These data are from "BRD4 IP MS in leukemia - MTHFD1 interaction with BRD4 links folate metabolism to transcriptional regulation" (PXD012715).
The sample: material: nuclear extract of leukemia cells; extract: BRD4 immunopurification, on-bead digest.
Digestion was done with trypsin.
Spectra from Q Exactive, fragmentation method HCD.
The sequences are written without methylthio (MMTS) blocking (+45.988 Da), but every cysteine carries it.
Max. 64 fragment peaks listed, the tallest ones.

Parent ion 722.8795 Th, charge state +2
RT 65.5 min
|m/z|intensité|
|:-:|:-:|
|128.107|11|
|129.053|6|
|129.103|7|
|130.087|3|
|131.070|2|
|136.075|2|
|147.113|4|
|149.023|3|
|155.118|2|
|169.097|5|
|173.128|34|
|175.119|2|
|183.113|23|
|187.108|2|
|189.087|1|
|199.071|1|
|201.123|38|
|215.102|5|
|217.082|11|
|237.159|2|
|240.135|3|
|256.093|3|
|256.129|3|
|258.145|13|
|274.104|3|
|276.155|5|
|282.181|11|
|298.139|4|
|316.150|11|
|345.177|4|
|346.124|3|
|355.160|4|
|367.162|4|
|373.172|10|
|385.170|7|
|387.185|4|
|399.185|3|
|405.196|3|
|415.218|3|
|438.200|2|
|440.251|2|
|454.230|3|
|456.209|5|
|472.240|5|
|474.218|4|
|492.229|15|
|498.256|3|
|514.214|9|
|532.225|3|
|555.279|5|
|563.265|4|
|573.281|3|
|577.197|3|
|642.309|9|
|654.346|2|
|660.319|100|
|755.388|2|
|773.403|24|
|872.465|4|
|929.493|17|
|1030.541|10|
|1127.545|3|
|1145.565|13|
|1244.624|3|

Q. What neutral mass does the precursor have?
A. 1443.744 Da, the result of (m/z minus 1.00728) times 2.

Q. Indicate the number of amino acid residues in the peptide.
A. 14 amino acid residues.

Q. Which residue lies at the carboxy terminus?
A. Lysine (K).

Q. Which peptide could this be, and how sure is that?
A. VTVDTGVIPASEEK
P(correct): 99%

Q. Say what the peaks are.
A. y1-H2O 129.103, y1-NH3 130.087, y1 147.113, internal-PA 169.097, a2 173.128, b2-H2O 183.113, internal-VD-CO 187.108, internal-DT-CO 189.087, internal-DT-H2O 199.071, b2 201.123, internal-VD 215.102, internal-DT 217.082, internal-DTG-H2O 256.093, internal-PAS 256.129, y2-H2O 258.145, internal-DTG 274.104, y2 276.155, b3-H2O 282.181, internal-TVD-H2O 298.139, internal-TVD 316.150, internal-SEE 346.124, internal-VDTG 373.172, internal-PASE 385.170, y3-H2O 387.185, y3 405.196, b4 415.218, y4-H2O 474.218, y4 492.229, b5-H2O 498.256, internal-PASEE 514.214, b6-H2O 555.279, y5 563.265, b6 573.281, y6-H2O 642.309, b7-H2O 654.346, y6 660.319, y7-H2O 755.388, y7 773.403, y8 872.465, y9 929.493, y10 1030.541, y11-H2O 1127.545, y11 1145.565, y12 1244.624

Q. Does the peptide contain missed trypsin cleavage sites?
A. No, none.

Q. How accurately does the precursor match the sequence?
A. m/z (calc) = 722.8801; error = -0.9 ppm.